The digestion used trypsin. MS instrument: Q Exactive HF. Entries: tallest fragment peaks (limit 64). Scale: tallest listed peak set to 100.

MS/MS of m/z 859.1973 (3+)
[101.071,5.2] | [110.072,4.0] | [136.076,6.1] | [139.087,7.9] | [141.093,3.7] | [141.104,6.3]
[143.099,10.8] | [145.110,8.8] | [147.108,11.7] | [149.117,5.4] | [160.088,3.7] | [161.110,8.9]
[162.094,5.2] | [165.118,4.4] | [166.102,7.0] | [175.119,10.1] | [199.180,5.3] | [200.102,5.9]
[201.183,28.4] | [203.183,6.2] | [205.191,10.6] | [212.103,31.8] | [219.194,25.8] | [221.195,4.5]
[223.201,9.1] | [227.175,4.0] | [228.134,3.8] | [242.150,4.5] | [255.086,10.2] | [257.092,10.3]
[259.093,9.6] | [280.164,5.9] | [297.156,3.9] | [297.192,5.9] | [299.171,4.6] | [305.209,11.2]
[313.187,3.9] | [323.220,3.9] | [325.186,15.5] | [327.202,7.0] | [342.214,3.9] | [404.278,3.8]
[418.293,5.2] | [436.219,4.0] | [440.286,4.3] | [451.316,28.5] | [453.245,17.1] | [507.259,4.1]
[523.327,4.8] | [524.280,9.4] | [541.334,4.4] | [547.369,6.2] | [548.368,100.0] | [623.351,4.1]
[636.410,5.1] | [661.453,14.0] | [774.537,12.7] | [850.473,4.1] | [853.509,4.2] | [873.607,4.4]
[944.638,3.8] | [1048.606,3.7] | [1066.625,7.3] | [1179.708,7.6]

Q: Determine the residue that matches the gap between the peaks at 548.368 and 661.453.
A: Here the gap is 113.085, a match for leucine or isoleucine (L/I) with its residue mass of 113.084.

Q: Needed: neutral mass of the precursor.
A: Applying (m/z − 1.00728) × 3 yields 2574.570 Da.

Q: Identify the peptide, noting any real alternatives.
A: LLGGVTIAQGGVLPNIQAVLLPK[iTRAQ8plex] - almost certain, 99%

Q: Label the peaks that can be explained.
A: 101.07 Imm-Q | 199.18 a(2) | 227.18 b(2) | 228.13 internal LGG | 299.17 internal QAV | 305.21 cleaved tag | 313.19 internal IAQ | 325.19 internal LPN | 327.20 internal LGGV | 440.29 b(5) | 451.32 y(1) | 453.25 internal PNIQ | 523.33 b(6)-H2O | 524.28 internal PNIQA | 541.33 b(6) | 548.37 y(2) | 623.35 internal PNIQAV | 636.41 b(7)-H2O | 661.45 y(3) | 774.54 y(4) | 853.51 b(9) | 873.61 y(5) | 944.64 y(6) | 1048.61 b(12)-H2O | 1066.63 b(12) | 1179.71 b(13)

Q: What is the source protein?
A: Histone H2A (A0A3Q1GW79), residues 202 to 224; number of other genes with the same peptide: 4.